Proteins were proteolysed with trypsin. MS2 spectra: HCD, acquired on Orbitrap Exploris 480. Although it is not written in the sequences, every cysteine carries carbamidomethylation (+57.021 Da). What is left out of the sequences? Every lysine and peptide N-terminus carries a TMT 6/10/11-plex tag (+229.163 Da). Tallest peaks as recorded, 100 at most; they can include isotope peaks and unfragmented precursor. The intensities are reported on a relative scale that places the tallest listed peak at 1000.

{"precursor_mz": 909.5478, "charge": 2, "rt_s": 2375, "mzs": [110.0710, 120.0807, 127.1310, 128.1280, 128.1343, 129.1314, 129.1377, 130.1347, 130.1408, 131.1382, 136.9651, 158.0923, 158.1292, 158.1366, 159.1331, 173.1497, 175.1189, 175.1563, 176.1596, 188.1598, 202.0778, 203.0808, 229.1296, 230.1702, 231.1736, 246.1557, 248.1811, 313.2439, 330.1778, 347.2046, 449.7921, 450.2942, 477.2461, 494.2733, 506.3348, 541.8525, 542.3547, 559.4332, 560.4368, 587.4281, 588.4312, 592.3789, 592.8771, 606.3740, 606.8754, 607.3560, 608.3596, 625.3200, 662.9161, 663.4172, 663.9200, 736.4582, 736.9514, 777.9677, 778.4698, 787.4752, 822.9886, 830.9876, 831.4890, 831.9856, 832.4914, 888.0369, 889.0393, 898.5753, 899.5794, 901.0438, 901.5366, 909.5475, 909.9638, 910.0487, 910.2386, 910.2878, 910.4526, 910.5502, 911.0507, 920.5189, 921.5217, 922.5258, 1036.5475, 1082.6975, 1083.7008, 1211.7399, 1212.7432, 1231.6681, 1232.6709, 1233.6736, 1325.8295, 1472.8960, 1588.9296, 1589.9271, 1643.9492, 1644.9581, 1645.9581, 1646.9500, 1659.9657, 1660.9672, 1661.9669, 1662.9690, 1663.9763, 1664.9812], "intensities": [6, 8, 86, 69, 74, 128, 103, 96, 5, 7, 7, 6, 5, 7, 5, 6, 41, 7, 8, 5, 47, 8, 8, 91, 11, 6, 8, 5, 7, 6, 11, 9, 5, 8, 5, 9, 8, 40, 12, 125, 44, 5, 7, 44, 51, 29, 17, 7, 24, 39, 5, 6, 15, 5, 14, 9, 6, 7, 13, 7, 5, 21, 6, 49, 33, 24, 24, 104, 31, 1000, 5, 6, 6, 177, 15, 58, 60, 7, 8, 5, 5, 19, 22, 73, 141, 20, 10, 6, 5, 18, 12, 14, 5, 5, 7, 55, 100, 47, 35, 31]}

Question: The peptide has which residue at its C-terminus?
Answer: R = arginine.

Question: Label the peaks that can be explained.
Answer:
y1 +R 175.1189
y2 +A 246.1557
y3 +T 347.2046
y4 +F 494.2733
y5 +I 607.3560
y8 +LAE 920.5189
y11 +PVD 1231.6681
b1 +K 587.4281
b4 +PVD 898.5753
b6 +LA 1082.6975
b6 2+ 541.8525
b7 +E 1211.7399
b7 2+ 606.3740
b8 2+ +I 662.9161
y1-NH3 158.0923
y2-NH3 229.1296
y3-NH3 330.1778
y4-NH3 477.2461
b10-H2O 2+ 777.9677
a1 559.4332
p 2+ 909.5475
int. PVDLAE 625.3200
imm. F 120.0807
tag ion 230.1702
tag reporter 127.1310
tag reporter 128.1280
tag reporter 128.1343
tag reporter 129.1314
tag reporter 129.1377
tag reporter 130.1347
tag reporter 130.1408
tag reporter 131.1382
tag ion M+1 231.1736
b6 2+ M+1 542.3547
a1 M+1 560.4368
b1 M+1 588.4312
b7 2+ M+1 606.8754
y5 M+1 608.3596
b4 M+1 899.5794
y8 M+1 921.5217
y8 M+2 922.5258
b6 M+1 1083.7008
b7 M+1 1212.7432

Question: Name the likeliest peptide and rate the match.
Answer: KPVDLAEIFTAR
Chance of being right: 99%

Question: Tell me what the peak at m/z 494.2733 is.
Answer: At m/z 494.2733 the ion is y4, which denotes the last 4 residues (FTAR), charge 1+.

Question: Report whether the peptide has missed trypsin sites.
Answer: Missed cleavages: none.

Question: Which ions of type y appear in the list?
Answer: y1, y2, y3, y4, y5, y8 and y11.

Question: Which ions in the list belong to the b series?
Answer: b1, b4, b6, b7 and b8.